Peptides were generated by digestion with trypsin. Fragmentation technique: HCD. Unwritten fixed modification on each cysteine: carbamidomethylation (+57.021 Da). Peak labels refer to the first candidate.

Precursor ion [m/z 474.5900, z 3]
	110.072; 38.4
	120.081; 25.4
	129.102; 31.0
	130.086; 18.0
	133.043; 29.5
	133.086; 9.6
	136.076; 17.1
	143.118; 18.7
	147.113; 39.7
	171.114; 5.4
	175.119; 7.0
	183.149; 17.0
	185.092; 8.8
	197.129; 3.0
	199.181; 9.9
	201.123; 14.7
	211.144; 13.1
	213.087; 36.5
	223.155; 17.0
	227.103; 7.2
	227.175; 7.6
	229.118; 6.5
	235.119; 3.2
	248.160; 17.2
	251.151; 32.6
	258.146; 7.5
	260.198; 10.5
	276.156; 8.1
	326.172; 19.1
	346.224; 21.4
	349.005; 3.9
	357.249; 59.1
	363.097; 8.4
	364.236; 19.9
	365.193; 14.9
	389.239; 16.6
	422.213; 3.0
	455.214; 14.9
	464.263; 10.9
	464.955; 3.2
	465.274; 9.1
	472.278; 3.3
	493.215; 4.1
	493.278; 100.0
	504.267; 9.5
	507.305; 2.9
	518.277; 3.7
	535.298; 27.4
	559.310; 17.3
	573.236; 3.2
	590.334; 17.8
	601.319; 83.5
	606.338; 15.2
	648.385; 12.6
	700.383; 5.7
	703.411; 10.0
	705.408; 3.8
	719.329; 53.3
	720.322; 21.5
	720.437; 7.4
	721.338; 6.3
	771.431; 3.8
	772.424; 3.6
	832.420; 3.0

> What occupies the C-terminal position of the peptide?
Lysine, K.

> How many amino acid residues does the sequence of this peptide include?
Peptide length = 12 residues.

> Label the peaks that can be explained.
- y1 +K, 147.113
- y2 +L, 260.198
- y3 +P, 357.249
- y4 +D, 472.278
- y5 +S, 559.310
- y7 +LC, 832.420
- b2 +HL, 251.151
- b3 +L, 364.236
- b4 +E, 493.278
- b5 +P, 590.334
- b6 +L, 703.411
- y1-H2O, 129.102
- y1-NH3, 130.086
- b3-H2O, 346.224
- a2, 223.155
- internal PL-CO, 183.149
- internal DP-CO, 185.092
- internal LL-CO, 199.181
- internal PL, 211.144
- internal DP, 213.087
- internal EP, 227.103
- internal LL, 227.175
- internal DPL, 326.172
- internal CSD, 363.097
- internal PLCSD, 573.236
- immonium H, 110.072
- immonium C(cam), 133.043

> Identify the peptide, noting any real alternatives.
HLLEPLCSDPLK 90%

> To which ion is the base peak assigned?
mz=493.278; ion=b4; description=the first 4 residues (HLLE), charge 1+

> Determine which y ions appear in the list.
y1, y2, y3, y4, y5 and y7.